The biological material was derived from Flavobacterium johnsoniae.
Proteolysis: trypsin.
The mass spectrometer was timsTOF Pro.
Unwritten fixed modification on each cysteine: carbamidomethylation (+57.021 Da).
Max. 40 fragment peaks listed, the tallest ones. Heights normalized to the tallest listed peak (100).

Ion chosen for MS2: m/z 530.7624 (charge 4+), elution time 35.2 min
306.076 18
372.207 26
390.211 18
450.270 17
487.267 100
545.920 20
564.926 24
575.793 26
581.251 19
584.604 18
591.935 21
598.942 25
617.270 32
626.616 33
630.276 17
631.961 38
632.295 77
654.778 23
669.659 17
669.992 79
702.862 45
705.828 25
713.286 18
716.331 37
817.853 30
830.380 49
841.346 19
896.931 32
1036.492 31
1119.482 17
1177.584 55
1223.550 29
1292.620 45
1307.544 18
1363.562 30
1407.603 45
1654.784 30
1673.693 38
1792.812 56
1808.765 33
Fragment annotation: 390.211 = y3, 487.267 = y4, 716.331 = y6, 830.380 = y7, 1223.550 = y10, 1792.812 = y16, 896.931 = y16++, 1177.584 = b11, 372.207 = y3-H2O
Top candidate: IITTGPQSVELINNDPNTR plus a calcium ion in place of two protons (+37.947 Da), site not determined
Chance of being right: 40%
Competing matches: anything else - 60%
Precursor neutral mass: 2119.020 Da